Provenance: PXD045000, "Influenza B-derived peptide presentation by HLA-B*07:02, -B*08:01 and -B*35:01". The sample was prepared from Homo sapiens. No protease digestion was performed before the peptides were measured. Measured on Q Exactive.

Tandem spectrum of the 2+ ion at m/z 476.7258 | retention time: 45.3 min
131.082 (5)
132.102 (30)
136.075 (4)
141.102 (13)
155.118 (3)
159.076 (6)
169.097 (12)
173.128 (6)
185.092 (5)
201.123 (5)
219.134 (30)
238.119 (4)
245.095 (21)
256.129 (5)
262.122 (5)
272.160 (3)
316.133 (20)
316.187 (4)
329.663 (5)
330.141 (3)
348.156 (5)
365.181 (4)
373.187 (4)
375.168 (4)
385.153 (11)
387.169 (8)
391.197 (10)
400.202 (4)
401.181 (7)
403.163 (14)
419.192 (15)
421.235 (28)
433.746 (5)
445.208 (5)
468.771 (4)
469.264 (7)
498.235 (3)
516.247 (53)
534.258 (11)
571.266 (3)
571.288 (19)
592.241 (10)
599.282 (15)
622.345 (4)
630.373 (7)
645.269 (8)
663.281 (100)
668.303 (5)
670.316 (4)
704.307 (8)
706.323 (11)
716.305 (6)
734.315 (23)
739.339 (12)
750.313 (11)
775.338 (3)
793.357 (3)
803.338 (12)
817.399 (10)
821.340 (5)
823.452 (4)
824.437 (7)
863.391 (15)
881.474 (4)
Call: APSYPM[Oxidation]ASL
Chance of being right: 99%
PTMs: oxidation on M6; Formula: C42H65N9O14S; Protein: Polyadenylate-binding protein 1 (PABPC1, P11940)
Fragment matches: 131.082 = AS-CO internal | 132.102 = y1+ | 136.075 = Y immonium | 141.102 = a2+ | 159.076 = AS internal | 169.097 = b2+ | 185.092 = PS internal | 201.123 = y2-H2O+ | 219.134 = y2+ | 238.119 = b3-H2O+ | 245.095 = PM[Oxidation] internal | 256.129 = b3+ | 272.160 = y3-H2O+ | 316.133 = PM[Oxidation]A internal | 348.156 = PSY internal | 391.197 = a4+ | 401.181 = b4-H2O+ | 403.163 = PM[Oxidation]AS internal | 419.192 = b4+ | 445.208 = PSYP internal | 498.235 = b5-H2O+ | 516.247 = b5+ | 534.258 = y5+ | 592.241 = PSYPM[Oxidation] internal | 599.282 = b6-CH4SO+ | 645.269 = b6-H2O+ | 663.281 = b6+ | 670.316 = b7-CH4SO+ | 706.323 = a7+ | 716.305 = b7-H2O+ | 734.315 = b7+ | 803.338 = b8-H2O+ | 863.391 = y8-H2O+